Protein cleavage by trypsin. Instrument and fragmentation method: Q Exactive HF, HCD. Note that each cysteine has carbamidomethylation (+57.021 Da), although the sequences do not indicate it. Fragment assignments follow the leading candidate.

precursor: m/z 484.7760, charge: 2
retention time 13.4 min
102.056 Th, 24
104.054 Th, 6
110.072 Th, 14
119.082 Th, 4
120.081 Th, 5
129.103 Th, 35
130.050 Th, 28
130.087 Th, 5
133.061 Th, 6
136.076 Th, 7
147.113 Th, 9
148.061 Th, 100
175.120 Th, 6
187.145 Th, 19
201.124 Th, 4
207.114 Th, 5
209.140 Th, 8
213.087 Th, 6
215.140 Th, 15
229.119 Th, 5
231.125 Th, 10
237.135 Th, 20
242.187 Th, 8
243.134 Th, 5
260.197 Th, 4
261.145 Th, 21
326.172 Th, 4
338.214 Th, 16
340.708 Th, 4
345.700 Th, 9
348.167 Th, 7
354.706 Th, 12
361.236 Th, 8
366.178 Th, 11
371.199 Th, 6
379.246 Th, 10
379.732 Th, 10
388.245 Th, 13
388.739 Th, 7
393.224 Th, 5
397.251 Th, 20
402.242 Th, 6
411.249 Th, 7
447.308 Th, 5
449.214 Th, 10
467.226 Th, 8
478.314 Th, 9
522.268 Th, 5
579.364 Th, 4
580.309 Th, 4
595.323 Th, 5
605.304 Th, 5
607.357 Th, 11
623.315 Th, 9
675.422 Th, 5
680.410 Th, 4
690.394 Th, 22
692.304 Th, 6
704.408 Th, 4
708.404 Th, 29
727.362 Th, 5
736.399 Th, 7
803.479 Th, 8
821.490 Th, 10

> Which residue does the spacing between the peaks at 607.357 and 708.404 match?
Gap of 101.047 observed, consistent with residue mass 101.048 for threonine (T).

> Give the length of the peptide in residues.
8 residues in total.

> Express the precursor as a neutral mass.
Result 967.537 Da; calc: (m/z − 1.00728) × 2.

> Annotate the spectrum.
148.061 (y1) | 261.145 (y2) | 727.362 (y6) | 242.187 (b2) | 379.246 (b3) | 478.314 (b4) | 607.357 (b5) | 708.404 (b6) | 354.706 (b6^2) | 821.490 (b7) | 411.249 (b7^2) | 130.050 (y1-18) | 243.134 (y2-18) | 361.236 (b3-18) | 690.394 (b6-18) | 345.700 (b6-18^2) | 803.479 (b7-18) | 402.242 (b7-18^2) | 579.364 (a5) | 680.410 (a6) | 187.145 (int. TL-28) | 201.124 (int. VE-28) | 209.140 (int. HV-28) | 215.140 (int. TL) | 229.119 (int. VE) | 237.135 (int. HV) | 348.167 (int. HVE-18) | 366.178 (int. HVE) | 467.226 (int. HVET) | 102.056 (immonium E) | 110.072 (immonium H)

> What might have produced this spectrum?
LKHVETLE, 0.99

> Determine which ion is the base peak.
For m/z 148.061, the assignment is y1: the last residue (E), charge 1+.

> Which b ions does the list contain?
b2, b3, b4, b5, b6 and b7.

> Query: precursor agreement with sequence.
The error is +3.7 ppm relative to the theoretical m/z of 484.7742.

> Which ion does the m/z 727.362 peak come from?
Assignment for m/z 727.362: y6, i.e. the last 6 residues (HVETLE), charge 1+.